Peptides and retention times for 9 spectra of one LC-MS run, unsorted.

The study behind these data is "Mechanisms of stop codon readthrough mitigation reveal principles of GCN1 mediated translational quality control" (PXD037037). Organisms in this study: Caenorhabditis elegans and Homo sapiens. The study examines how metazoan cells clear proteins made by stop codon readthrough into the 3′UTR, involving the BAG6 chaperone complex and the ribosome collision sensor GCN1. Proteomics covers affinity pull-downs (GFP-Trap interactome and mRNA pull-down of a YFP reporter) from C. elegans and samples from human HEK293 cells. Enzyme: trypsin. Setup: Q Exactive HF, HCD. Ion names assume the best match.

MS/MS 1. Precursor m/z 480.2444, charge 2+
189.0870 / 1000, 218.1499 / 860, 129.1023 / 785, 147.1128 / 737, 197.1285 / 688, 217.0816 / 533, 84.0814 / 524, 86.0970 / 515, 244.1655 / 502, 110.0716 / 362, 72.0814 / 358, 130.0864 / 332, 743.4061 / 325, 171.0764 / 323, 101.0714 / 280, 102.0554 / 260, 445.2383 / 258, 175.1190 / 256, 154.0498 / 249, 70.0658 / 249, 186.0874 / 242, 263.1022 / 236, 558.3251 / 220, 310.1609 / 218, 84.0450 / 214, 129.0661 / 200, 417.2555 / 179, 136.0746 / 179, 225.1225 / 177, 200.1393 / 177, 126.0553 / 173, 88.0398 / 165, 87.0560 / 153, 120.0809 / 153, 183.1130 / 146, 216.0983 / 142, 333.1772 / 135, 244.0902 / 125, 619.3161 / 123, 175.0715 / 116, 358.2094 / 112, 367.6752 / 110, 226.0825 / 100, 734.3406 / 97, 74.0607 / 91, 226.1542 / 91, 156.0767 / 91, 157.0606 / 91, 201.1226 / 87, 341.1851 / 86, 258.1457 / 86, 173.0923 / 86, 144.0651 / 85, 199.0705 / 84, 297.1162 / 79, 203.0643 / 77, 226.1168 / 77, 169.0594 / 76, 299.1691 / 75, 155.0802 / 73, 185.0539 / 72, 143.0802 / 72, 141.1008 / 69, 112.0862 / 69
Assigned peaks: y1+ +K = 147.1128 | y2+ +P = 244.1655 | y3+ +N = 358.2094 | y4+ +S = 445.2383 | y5+ +I = 558.3251 | y7+ +GQ = 743.4061 | b2+ +SE = 217.0816 | y1-H2O+ = 129.1023 | y1-NH3+ = 130.0864 | y2-H2O+ = 226.1542 | y3-NH3+ = 341.1851 | b2-H2O+ = 199.0705 | a2+ = 189.0870 | int GQI = 299.1691 | P immonium = 70.0658 | E-H2O immonium = 84.0450 | K-NH3 immonium = 84.0814 | L/I immonium = 86.0970 | N immonium = 87.0560 | Q immonium = 101.0714 | E immonium = 102.0554
Sequences that fit:
1) SEGQISNPK (99%)
RT (min): 15.5

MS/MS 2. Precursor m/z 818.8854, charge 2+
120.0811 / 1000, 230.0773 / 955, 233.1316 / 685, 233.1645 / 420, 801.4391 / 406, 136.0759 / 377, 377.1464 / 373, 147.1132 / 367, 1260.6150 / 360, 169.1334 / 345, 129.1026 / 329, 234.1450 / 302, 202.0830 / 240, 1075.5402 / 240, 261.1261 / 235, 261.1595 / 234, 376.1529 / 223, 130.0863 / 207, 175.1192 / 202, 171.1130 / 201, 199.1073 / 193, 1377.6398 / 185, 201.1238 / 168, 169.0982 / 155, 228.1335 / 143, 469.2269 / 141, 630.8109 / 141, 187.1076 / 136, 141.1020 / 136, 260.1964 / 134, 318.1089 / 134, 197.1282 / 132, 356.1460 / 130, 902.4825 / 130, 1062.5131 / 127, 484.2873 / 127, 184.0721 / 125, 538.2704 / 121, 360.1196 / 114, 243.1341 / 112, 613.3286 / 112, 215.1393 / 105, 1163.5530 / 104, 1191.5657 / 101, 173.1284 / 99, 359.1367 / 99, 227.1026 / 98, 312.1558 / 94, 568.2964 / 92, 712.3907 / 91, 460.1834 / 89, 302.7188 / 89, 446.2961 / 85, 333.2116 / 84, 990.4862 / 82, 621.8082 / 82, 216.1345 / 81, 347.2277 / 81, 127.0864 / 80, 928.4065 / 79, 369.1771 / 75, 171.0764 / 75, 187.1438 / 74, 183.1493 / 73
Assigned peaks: y1+ +K = 147.1132 | y2+ +S = 234.1450 | y3+ +V = 333.2116 | y4+ +L = 446.2961 | y7+ +PEE = 801.4391 | y8+ +T = 902.4825 | y9+ +C[Carbamidomethyl] = 1062.5131 | y10+ +T = 1163.5530 | y11+ +P = 1260.6150 | y11++ = 630.8109 | b2+ +ND = 230.0773 | b3+ +F = 377.1464 | y1-H2O+ = 129.1026 | y1-NH3+ = 130.0863 | y2-H2O+ = 216.1345 | y11-H2O++ = 621.8082 | b3-H2O+ = 359.1367 | b3-NH3+ = 360.1196 | a2+ = 202.0830 | int VS-H2O = 169.0982 | int PT-CO = 171.1130 | int VS = 187.1076 | int PT = 199.1073 | int EL-CO = 215.1393 | int PE = 227.1026 | int EL = 243.1341 | int PEE = 356.1460 | int PTC[Carbamidomethyl]T = 460.1834 | int PEEL = 469.2269 | int PEELV = 568.2964 | F immonium = 120.0811
Sequences that fit:
1) NDFPTC[Carbamidomethyl]TPEELVSK (99%)
RT (min): 103.7

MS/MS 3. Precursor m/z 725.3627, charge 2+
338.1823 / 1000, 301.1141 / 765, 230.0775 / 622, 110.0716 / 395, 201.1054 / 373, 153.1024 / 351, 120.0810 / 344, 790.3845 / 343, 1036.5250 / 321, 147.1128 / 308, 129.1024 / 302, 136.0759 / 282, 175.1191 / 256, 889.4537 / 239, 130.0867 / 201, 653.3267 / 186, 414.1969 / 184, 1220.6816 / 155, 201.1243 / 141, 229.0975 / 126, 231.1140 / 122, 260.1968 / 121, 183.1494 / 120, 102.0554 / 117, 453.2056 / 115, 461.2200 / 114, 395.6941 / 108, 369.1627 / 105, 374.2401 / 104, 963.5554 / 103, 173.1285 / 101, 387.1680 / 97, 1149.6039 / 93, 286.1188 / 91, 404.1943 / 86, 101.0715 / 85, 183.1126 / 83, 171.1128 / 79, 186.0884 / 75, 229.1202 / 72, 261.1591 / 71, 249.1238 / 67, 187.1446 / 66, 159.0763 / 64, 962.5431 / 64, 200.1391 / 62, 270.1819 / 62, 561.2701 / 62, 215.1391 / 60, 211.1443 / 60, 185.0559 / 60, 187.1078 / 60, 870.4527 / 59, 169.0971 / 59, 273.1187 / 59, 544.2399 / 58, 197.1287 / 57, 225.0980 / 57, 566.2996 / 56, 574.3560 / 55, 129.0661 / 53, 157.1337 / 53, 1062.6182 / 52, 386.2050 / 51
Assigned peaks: y1+ +R = 175.1191 | y2+ +Y = 338.1823 | y3+ +D = 453.2056 | y4+ +L = 566.2996 | y5+ +S = 653.3267 | y6+ +H = 790.3845 | y6++ = 395.6941 | y7+ +V = 889.4537 | y8+ +F = 1036.5250 | y9+ +L = 1149.6039 | b2+ +DN = 230.0775 | b3+ +A = 301.1141 | b4+ +L = 414.1969 | b5+ +F = 561.2701 | b5-NH3+ = 544.2399 | a3+ = 273.1187 | a4+ = 386.2050 | int SL-CO = 173.1285 | int SL-H2O = 183.1126 | int NA = 186.0884 | int SL = 201.1243 | int HS = 225.0980 | int LD = 229.1202 | int LF = 261.1591 | H immonium = 110.0716 | F immonium = 120.0810 | Y immonium = 136.0759
Sequences that fit:
1) DNALFVHSLDYR (99%)
RT (min): 103.4

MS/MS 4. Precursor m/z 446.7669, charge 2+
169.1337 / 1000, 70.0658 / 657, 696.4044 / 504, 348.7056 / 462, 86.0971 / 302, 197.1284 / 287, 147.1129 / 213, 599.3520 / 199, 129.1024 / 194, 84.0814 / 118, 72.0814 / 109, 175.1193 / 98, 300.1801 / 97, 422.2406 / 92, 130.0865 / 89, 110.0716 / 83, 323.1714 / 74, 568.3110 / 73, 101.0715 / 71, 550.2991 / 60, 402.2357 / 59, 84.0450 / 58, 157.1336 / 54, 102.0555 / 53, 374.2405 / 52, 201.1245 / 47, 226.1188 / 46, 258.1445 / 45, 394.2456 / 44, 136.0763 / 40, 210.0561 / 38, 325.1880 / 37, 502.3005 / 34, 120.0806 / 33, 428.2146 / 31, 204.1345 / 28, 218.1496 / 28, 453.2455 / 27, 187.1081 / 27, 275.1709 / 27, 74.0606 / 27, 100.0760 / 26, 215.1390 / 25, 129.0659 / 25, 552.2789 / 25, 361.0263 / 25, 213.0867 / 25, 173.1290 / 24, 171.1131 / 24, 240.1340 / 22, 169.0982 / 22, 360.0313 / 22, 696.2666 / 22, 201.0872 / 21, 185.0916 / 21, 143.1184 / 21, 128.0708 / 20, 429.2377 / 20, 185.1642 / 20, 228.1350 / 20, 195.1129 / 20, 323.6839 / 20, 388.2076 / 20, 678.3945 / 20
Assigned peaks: y1+ +K = 147.1129 | y2+ +Q = 275.1709 | y3+ +V = 374.2405 | y4+ +Q = 502.3005 | y5+ +P = 599.3520 | y5++ = 300.1801 | y6+ +P = 696.4044 | y6++ = 348.7056 | b2+ +PV = 197.1284 | y1-H2O+ = 129.1024 | y1-NH3+ = 130.0865 | y2-NH3+ = 258.1445 | a2+ = 169.1337 | int PP = 195.1129 | int PQ = 226.1188 | int QV = 228.1350 | int PPQ = 323.1714 | int PQV = 325.1880 | int VPPQ = 422.2406 | int PQVQ = 453.2455 | int PPQVQ = 550.2991 | P immonium = 70.0658 | V immonium = 72.0814 | Q-NH3 immonium = 84.0450 | K-NH3 immonium = 84.0814 | Q immonium = 101.0715
Sequences that fit:
1) PVPPQVQK (99%)
RT (min): 31.8

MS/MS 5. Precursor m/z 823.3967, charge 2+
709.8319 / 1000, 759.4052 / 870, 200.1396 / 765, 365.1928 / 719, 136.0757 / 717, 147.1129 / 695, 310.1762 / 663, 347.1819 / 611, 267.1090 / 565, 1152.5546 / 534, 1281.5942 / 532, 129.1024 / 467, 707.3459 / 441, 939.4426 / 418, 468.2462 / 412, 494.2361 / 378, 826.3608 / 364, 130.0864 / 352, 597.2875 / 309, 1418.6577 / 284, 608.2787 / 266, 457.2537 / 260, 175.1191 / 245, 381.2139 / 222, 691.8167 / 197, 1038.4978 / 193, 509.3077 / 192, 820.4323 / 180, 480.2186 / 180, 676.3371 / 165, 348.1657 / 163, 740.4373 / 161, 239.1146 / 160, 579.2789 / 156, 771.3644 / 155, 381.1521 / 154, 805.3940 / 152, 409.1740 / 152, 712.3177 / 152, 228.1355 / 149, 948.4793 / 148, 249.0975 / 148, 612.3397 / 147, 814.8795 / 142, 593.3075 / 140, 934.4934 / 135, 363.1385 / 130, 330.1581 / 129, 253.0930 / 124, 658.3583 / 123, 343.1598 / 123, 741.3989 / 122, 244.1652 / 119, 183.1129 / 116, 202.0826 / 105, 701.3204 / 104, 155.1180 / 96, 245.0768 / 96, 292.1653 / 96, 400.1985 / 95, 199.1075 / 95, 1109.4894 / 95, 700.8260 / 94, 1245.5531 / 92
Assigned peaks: y1+ +K = 147.1129 | y2+ +Y = 310.1762 | y3+ +A = 381.2139 | y4+ +S = 468.2462 | y5+ +E = 597.2875 | y6+ +D = 712.3177 | y7+ +N = 826.3608 | y8+ +L = 939.4426 | y10+ +NV = 1152.5546 | y11+ +E = 1281.5942 | y12+ +H = 1418.6577 | y12++ = 709.8319 | b2+ +NI = 228.1355 | b3+ +H = 365.1928 | b4+ +E = 494.2361 | b5+ +N = 608.2787 | b6+ +V = 707.3459 | b7+ +L = 820.4323 | y1-H2O+ = 129.1024 | y1-NH3+ = 130.0864 | y2-H2O+ = 292.1653 | y5-H2O+ = 579.2789 | y12-H2O++ = 700.8260 | y12-NH3++ = 701.3204 | b3-H2O+ = 347.1819 | b3-NH3+ = 348.1657 | a2+ = 200.1396 | precursor-NH3++ = 814.8795 | int HE-CO = 239.1146 | int DE = 245.0768 | int HE-H2O = 249.0975 | int HE = 267.1090 | int ENV = 343.1598 | int HEN-H2O = 363.1385 | int HEN = 381.1521 | int HENV = 480.2186 | Y immonium = 136.0757
Sequences that fit:
1) NIHENVLNDESAYK (99%)
Another precursor seems to contribute: VYHDC[Carbamidomethyl]DDGIIPGQR, 2+, precursor 822.88. Ions: y1+ = 175.1191 | b3+ = 400.1985 | y4+ = 457.2537 | y7+ = 740.4373 | y11+ = 1245.5531
RT (min): 59.6

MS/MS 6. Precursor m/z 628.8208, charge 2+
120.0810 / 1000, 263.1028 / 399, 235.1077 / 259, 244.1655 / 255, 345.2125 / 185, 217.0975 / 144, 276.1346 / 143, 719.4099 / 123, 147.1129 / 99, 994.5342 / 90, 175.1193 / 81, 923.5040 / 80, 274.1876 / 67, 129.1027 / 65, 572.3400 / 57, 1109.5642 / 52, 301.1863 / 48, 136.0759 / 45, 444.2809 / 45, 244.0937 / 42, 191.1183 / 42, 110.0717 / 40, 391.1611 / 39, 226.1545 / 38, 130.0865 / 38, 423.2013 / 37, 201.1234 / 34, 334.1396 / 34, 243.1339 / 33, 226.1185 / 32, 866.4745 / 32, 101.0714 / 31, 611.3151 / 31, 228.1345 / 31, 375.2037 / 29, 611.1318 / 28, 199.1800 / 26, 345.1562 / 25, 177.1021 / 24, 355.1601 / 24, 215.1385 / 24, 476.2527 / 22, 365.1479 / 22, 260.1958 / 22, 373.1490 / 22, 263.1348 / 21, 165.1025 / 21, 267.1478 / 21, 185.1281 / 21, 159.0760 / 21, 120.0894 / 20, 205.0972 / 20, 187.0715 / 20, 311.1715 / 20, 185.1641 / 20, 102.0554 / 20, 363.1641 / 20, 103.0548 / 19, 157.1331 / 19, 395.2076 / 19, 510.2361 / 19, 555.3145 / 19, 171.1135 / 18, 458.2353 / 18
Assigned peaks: y1+ +K = 147.1129 | y2+ +P = 244.1655 | y3+ +T = 345.2125 | y4+ +V = 444.2809 | y5+ +Q = 572.3400 | y6+ +F = 719.4099 | y7+ +F = 866.4745 | y8+ +G = 923.5040 | y9+ +A = 994.5342 | y10+ +D = 1109.5642 | b2+ +FD = 263.1028 | b3+ +A = 334.1396 | b4+ +G = 391.1611 | y1-H2O+ = 129.1027 | y1-NH3+ = 130.0865 | y2-H2O+ = 226.1545 | y5-NH3+ = 555.3145 | b4-H2O+ = 373.1490 | a2+ = 235.1077 | a4+ = 363.1641 | int DA-CO = 159.0760 | int GF-CO = 177.1021 | int DA = 187.0715 | int VT = 201.1234 | int GF = 205.0972 | int QV = 228.1345 | int DAG = 244.0937 | int FQ = 276.1346 | int FQV = 375.2037 | int FFQ = 423.2013 | int FQVT = 476.2527 | Q immonium = 101.0714 | F immonium = 120.0810
Sequences that fit:
1) FDAGFFQVTPK (99%)
RT (min): 126.7

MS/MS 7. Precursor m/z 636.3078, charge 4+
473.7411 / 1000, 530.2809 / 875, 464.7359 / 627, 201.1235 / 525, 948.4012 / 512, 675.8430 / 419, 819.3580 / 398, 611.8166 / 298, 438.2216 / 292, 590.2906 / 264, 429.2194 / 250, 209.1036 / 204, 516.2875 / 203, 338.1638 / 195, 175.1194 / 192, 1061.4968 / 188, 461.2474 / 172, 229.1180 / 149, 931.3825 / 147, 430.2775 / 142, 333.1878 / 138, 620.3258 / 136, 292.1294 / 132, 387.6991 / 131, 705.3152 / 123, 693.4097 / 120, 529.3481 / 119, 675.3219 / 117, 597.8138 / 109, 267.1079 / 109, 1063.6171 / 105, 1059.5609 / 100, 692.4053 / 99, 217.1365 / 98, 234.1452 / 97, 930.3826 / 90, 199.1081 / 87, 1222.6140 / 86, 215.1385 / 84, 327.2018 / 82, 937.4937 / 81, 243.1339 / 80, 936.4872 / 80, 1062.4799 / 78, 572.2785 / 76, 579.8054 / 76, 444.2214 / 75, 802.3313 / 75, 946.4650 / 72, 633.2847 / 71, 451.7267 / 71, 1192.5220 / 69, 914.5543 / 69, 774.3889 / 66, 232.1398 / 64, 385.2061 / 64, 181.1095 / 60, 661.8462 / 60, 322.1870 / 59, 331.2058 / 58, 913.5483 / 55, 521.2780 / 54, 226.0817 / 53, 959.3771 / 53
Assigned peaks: y1+ +R = 175.1194 | y3+ +GT = 333.1878 | y4+ +Q = 461.2474 | y5+ +E = 590.2906 | y6+ +D = 705.3152 | y7+ +N = 819.3580 | y8+ +E = 948.4012 | y9+ +L = 1061.4968 | y10+ +M = 1192.5220 | b2+ +HE = 267.1079 | b6+ = 675.3219 | b6++ = 338.1638 | b7+ +V = 774.3889 | b7++ = 387.6991 | b8++ +T = 438.2216 | b9+ +A = 946.4650 | b9++ = 473.7411 | b10+ +L = 1059.5609 | b10++ = 530.2809 | b11+ +Y = 1222.6140 | b11++ = 611.8166 | b12++ +Q = 675.8430 | y4-NH3+ = 444.2214 | y5-H2O+ = 572.2785 | y7-NH3+ = 802.3313 | y8-H2O+ = 930.3826 | y8-NH3+ = 931.3825 | b8-H2O++ = 429.2194 | b9-H2O++ = 464.7359 | b10-H2O++ = 521.2780 | int AH-CO = 181.1095 | int VT = 201.1235 | int AH = 209.1036 | int LE-CO = 215.1385 | int EV = 229.1180 | int LE = 243.1339 | int YQ = 292.1294
Sequences that fit:
1) HEVTAHVTALYQMLENDEQGTR (99%)
RT (min): 122.6

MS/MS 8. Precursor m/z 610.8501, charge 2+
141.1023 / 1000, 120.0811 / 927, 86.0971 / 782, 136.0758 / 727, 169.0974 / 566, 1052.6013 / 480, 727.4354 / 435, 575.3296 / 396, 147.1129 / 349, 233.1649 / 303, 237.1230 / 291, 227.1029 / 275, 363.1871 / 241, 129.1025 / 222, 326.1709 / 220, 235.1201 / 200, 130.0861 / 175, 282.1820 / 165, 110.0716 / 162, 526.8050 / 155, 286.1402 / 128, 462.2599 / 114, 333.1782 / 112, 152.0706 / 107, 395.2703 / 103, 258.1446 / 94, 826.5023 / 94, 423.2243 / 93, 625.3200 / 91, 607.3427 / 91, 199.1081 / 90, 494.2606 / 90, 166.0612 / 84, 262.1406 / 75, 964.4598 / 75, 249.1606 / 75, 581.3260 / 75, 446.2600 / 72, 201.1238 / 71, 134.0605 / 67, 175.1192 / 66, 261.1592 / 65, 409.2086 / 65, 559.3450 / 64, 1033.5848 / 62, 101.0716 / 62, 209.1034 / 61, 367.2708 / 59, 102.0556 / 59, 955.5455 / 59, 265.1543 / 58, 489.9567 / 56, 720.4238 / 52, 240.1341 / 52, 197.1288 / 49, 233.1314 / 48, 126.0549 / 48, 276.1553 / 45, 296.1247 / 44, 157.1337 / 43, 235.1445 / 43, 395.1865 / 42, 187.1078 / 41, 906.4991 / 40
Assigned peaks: y1+ +K = 147.1129 | y2+ +D = 262.1406 | y3+ +A = 333.1782 | y4+ +I = 446.2600 | y5+ +L = 559.3450 | y7+ +PA = 727.4354 | y8+ +V = 826.5023 | y9+ +E = 955.5455 | y10+ +P = 1052.6013 | y10++ = 526.8050 | y11++ +P = 575.3296 | b2+ +AP = 169.0974 | b5+ +PEV = 494.2606 | y1-H2O+ = 129.1025 | y1-NH3+ = 130.0861 | a2+ = 141.1023 | int VP = 197.1288 | int PE-CO = 199.1081 | int PE = 227.1029 | int PAL = 282.1820 | int PEV = 326.1709 | int PPEV = 423.2243 | int PALIAD = 581.3260 | int PEVPAL = 607.3427 | L/I immonium = 86.0971 | E immonium = 102.0556
Sequences that fit:
1) APPEVPALIADK (99%)
RT (min): 104.7

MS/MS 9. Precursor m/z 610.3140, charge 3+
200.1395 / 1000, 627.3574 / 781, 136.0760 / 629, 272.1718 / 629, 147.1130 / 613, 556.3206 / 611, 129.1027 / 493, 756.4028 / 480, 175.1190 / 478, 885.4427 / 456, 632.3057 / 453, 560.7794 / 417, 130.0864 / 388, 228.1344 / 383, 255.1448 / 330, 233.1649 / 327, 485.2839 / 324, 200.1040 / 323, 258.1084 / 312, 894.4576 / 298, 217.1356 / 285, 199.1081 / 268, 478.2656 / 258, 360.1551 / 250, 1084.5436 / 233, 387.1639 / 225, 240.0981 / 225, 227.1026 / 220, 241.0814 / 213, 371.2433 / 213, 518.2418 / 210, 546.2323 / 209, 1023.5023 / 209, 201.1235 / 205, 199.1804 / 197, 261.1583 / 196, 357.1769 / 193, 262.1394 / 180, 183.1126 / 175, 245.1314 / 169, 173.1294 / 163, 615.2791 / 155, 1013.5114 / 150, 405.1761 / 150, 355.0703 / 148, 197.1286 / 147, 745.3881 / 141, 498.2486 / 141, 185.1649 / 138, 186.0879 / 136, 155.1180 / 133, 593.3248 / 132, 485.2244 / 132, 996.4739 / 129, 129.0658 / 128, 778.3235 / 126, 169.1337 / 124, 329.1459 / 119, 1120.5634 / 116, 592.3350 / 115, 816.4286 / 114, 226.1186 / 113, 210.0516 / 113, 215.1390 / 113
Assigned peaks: y1+ +R = 175.1190 | y2+ +P = 272.1718 | y3+ +V = 371.2433 | y4+ +N = 485.2839 | y5+ +A = 556.3206 | y6+ +A = 627.3574 | y7+ +E = 756.4028 | y8+ +E = 885.4427 | y9+ +Q = 1013.5114 | y10+ +A = 1084.5436 | b2+ +NI = 228.1344 | b3+ +E = 357.1769 | b5+ +QF = 632.3057 | b6+ +I = 745.3881 | b7+ +A = 816.4286 | y2-NH3+ = 255.1448 | y9-NH3+ = 996.4739 | y9-H2O++ = 498.2486 | b5-NH3+ = 615.2791 | a2+ = 200.1395 | int VP-CO = 169.1337 | int AN = 186.0879 | int VP = 197.1286 | int AQ = 200.1040 | int FI-CO = 233.1649 | int EQ-H2O = 240.0981 | int EQ = 258.1084 | int FI = 261.1583 | int AQE = 329.1459 | int EQF-H2O = 387.1639 | int EQF = 405.1761
Sequences that fit:
1) NIEQFIAQEEAANVPR (99%)
RT (min): 139.1